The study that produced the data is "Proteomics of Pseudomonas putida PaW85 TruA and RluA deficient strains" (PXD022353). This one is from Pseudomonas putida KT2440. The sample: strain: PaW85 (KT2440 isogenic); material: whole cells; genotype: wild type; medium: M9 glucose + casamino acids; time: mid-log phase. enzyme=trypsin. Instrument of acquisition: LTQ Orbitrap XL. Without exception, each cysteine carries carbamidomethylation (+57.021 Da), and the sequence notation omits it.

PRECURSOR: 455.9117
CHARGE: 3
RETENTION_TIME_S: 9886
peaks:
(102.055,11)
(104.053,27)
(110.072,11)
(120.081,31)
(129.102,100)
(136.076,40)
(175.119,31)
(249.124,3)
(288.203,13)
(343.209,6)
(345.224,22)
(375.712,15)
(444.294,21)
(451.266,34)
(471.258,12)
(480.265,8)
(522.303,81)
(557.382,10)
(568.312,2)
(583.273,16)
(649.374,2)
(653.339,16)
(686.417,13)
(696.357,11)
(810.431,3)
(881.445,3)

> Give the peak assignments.
| m/z | ion |
|---|---|
| 522.303 | y4 |
| 136.076 | imm(Y) |
| 451.266 | y3 |
| 175.119 | y1 |
| 104.053 | imm(M) |
| 583.273 | b5-NH3 |
| 653.339 | y5 |
| 288.203 | y2 |
| 102.055 | imm(E) |
| 696.357 | b6-NH3 |

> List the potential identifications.
QEVKDLMAYLR (secure, 99%)

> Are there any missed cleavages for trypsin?
The number of missed sites is 1: after K4.